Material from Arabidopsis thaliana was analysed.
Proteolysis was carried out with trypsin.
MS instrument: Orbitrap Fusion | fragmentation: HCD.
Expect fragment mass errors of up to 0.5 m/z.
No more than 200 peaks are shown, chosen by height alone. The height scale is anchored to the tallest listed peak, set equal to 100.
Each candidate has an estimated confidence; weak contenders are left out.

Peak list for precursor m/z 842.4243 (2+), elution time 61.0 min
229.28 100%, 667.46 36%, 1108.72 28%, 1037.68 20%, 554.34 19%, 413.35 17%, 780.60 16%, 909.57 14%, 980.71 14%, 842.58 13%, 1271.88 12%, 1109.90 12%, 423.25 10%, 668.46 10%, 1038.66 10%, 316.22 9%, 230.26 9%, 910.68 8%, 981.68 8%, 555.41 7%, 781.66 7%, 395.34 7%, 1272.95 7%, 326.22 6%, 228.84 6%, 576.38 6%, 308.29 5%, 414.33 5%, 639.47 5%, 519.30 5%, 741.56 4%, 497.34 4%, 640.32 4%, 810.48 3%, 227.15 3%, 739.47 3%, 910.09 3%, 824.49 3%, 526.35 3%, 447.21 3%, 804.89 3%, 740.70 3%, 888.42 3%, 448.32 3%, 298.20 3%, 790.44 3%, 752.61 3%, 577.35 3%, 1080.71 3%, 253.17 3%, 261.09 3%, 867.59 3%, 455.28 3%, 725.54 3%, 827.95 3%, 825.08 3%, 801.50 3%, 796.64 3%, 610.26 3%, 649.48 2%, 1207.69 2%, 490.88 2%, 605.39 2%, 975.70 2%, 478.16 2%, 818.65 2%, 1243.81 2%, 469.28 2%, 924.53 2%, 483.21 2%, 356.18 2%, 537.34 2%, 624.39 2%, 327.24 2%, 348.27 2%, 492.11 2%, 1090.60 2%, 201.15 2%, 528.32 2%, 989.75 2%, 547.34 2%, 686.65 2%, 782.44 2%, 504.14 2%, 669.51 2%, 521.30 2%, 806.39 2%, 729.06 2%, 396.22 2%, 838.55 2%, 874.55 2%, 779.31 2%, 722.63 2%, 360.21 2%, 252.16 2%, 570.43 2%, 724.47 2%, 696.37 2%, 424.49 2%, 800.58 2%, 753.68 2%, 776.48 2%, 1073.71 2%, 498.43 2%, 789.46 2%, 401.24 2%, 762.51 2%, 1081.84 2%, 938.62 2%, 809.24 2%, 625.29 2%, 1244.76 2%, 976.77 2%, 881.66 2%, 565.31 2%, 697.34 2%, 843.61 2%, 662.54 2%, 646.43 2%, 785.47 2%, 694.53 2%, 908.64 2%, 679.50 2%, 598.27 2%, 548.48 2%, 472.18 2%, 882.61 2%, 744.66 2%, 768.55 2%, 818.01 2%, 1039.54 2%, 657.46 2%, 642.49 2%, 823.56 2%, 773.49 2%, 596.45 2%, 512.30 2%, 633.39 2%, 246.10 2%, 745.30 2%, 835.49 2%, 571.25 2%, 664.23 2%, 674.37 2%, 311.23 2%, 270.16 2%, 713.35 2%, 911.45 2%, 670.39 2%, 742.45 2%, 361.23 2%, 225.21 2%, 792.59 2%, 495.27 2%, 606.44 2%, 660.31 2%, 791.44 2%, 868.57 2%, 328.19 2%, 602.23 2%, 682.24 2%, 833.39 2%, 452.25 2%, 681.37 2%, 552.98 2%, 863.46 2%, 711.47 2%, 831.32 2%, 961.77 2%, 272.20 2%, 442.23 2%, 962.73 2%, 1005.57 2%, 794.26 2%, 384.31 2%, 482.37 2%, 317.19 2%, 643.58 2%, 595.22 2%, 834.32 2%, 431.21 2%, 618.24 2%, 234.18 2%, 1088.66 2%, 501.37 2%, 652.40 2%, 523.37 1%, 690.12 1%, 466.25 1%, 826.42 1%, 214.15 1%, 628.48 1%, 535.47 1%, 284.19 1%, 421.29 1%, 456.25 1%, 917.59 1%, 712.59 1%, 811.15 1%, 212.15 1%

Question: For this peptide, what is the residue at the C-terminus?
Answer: Leucine or isoleucine (L/I)

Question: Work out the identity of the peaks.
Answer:
m/z 229.28: y2
m/z 316.22: y3
m/z 413.35: y4
m/z 576.38: y5
m/z 308.29: b3
m/z 423.25: b4
m/z 554.34: b5
m/z 667.46: b6
m/z 780.60: b7
m/z 909.57: b8
m/z 980.71: b9
m/z 1037.68: b10
m/z 1108.72: b11
m/z 1271.88: b12
m/z 649.48: b6-H2O
m/z 1090.60: b11-H2O
m/z 526.35: a5
m/z 639.47: a6
m/z 752.61: a7
m/z 414.33: y4 iso1
m/z 555.41: b5 iso1
m/z 577.35: y5 iso1
m/z 668.46: b6 iso1
m/z 781.66: b7 iso1
m/z 981.68: b9 iso1
m/z 1038.66: b10 iso1
m/z 1109.90: b11 iso1
m/z 1272.95: b12 iso1

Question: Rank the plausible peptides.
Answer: AVHDMIIEAGAYPSPL (very high)

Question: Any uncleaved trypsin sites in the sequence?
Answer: None were missed.